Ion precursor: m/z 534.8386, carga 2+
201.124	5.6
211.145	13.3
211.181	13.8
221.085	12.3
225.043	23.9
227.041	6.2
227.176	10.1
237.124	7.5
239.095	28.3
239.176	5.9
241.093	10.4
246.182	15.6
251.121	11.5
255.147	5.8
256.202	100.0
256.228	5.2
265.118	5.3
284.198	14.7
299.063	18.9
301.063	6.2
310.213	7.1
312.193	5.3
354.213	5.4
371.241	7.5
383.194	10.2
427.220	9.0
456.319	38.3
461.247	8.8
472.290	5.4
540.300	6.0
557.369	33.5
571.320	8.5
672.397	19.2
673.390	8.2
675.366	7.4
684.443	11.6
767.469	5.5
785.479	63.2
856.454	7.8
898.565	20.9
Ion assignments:
246.182,y2
456.319,y4
557.369,y5
672.397,y6
785.479,y7
898.565,y8
284.198,b2
767.469,y7-H2O
256.202,a2
211.145,internal-PI
227.176,internal-LL
310.213,internal-PIV
312.193,internal-TPI
427.220,internal-LDTP
Candidates:
* [Carbamidomethyl]-LLLDTPIVK 80%
Precursor neutral mass: 1067.663 Da

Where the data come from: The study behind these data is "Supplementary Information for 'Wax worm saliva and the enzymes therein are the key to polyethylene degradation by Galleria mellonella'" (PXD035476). The sample material stems from Galleria mellonella. Sample details: material: saliva; time: larva; medium: beeswax. Peptides were produced with trypsin as the protease. The instrument in this experiment was Q Exactive HF.